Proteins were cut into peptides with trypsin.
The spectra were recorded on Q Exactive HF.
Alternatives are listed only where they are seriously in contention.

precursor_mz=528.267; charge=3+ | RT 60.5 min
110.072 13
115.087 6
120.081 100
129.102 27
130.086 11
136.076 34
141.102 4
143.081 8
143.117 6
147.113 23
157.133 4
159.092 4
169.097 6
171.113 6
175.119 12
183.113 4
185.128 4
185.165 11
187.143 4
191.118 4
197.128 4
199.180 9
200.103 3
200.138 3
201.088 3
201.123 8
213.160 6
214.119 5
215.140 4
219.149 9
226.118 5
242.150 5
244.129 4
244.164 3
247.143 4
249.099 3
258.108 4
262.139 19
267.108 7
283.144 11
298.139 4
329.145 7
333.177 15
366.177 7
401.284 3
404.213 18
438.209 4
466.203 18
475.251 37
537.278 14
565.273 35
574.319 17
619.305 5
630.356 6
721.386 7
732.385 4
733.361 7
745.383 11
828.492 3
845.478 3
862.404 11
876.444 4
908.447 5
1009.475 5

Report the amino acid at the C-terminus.
K = lysine.

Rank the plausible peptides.
AQEHVPAEFVAAADK - high, 99%

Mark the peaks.
110.072 (imm. H), 115.087 (internal-AA-CO), 120.081 (imm. F), 129.102 (y1-H2O), 130.086 (y1-NH3), 141.102 (internal-PA-CO), 143.081 (internal-AA), 143.117 (internal-VA-CO), 147.113 (y1), 169.097 (internal-PA), 171.113 (internal-VA), 197.128 (internal-VP), 200.103 (b2), 201.088 (internal-AE), 214.119 (internal-AAA), 219.149 (internal-FV-CO), 242.150 (internal-VAA), 244.129 (y2-H2O), 247.143 (internal-FV), 249.099 (internal-EH-H2O), 258.108 (internal-QE), 262.139 (y2), 267.108 (internal-EH), 298.139 (internal-PAE), 329.145 (b3), 333.177 (y3), 366.177 (internal-EHV), 404.213 (y4), 438.209 (a4), 466.203 (b4), 475.251 (y5), 537.278 (a5), 565.273 (b5), 574.319 (y6), 721.386 (y7), 733.361 (b7), 862.404 (b8), 1009.475 (b9)

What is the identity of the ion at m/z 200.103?
m/z 200.103, ion b2, the first 2 residues (AQ), charge 1+.

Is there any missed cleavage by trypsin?
Zero missed sites.

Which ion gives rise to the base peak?
The ion observed at m/z 120.081 is imm. F. It represents the immonium ion of phenylalanine.